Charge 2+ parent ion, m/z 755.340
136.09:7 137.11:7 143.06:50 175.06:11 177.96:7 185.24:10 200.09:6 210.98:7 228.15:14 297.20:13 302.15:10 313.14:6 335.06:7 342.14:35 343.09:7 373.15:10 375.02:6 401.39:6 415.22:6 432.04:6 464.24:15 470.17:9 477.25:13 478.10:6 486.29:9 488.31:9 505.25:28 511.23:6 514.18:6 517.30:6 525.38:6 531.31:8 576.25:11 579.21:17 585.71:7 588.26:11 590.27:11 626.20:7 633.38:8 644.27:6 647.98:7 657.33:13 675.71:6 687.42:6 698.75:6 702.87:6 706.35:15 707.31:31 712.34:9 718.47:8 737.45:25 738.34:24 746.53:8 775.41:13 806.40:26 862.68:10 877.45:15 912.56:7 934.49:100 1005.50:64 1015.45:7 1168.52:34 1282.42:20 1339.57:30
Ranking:
- [+57.0215]-LGNYAGAVQDC[+57.0215]ER: 0.70
- none of these: 0.30
Neutral mass: 1508.665 Da
Matched peaks: 136.09: imm(Y), 143.06: a(1), 175.06: y(1), 200.09: a(2), 228.15: b(2), 342.14: b(3), 464.24: y(3), 477.25: a(4), 488.31: b(4)-NH3, 505.25: b(4), 576.25: b(5), 579.21: y(4), 633.38: b(6), 687.42: b(7)-NH3, 707.31: y(5), 746.53: precursor-H2O 2+, 775.41: a(8), 806.40: y(6), 877.45: y(7), 934.49: y(8), 1005.50: y(9), 1168.52: y(10), 1282.42: y(11), 1339.57: y(12)

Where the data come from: Sample from Homo sapiens. Sample conditions: strain: HEK293 Flp-In T-REx; material: whole cell lysate; medium: SILAC DMEM high glucose with 10% dialyzed FBS; time: 72 h after siRNA transfection; silac mix: TRABD siRNA versus non-targeting siRNA. The peptides result from digestion with trypsin. Instrument: Orbitrap Ascend (fragmentation by HCD). Fragment m/z values are accurate only to about 0.5.